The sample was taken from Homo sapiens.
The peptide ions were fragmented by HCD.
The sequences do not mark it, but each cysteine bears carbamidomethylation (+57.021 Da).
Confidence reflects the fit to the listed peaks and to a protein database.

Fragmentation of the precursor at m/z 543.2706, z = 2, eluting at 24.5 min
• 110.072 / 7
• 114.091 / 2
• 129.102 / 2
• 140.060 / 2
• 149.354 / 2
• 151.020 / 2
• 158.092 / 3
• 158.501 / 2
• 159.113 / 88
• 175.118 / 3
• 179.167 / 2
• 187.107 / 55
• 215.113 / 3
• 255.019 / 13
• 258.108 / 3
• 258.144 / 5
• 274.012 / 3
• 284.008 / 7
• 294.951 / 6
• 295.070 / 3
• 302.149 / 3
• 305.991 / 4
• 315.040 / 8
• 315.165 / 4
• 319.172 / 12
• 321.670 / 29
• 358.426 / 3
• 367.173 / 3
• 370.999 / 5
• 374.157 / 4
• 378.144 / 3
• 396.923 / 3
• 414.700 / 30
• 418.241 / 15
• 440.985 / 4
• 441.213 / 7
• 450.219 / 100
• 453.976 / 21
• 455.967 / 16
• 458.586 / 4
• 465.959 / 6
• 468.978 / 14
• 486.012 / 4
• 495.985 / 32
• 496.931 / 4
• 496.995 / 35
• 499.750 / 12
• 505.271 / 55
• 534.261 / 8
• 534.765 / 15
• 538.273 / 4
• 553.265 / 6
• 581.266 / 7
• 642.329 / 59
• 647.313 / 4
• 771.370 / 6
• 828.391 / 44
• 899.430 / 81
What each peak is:
y1	175.118
y3	319.172
y4	418.241
y5	505.271
y6	642.329
y6++	321.670
y7	771.370
y8	828.391
y8++	414.700
y9	899.430
y9++	450.219
y10++	499.750
b2	187.107
b3	258.144
b4	315.165
b6	581.266
y1-NH3	158.092
y2-NH3	215.113
y3-NH3	302.149
y9-H2O++	441.213
a2	159.113
precursor-H2O++	534.261
int AGE	258.108
imm H	110.072
Match: SVAGEHSVSGR
Certainty: 0.99
Runners-up: none
Molecular formula: C43H72N16O17
Mass error: +0.5 ppm
Share of listed intensity explained: 72%
Protein: E3 ubiquitin-protein ligase UBR4 (UBR4, Q5T4S7)
Measured neutral mass: 1084.527 Da